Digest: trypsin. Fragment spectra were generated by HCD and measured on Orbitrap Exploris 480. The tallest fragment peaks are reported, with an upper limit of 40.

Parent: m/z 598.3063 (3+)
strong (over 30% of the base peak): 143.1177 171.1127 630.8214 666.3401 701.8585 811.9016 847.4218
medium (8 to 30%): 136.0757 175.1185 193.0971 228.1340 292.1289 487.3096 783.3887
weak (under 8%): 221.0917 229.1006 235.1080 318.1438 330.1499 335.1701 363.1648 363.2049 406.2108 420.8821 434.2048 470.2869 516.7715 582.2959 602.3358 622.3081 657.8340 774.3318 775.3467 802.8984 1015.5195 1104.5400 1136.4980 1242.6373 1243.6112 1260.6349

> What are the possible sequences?
VAGYAAPMTSLEDGVRR
Estimated confidence: 99%

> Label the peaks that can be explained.
811.9016 y15(2+) | 630.8214 y11(2+) | 701.8585 y13(2+) | 847.4218 y16(2+) | 666.3401 y12(2+) | 143.1177 a2 | 171.1127 b2 | 487.3096 y4 | 292.1289 internal AGY | 783.3887 y14(2+) | 228.1340 b3 | 136.0757 imm. Y | 175.1185 y1 | 193.0971 internal GY-CO | 622.3081 y11-NH3(2+) | 221.0917 internal GY | 363.1648 internal AGYA | 1243.6112 y11-NH3 | 1260.6349 y11 | 516.7715 y9(2+) | 235.1080 internal YA | 602.3358 y5 | 1015.5195 y9-NH3 | 330.1499 internal PMT | 802.8984 y15-H2O(2+) | 582.2959 y10(2+) | 229.1006 internal PM | 470.2869 y4-NH3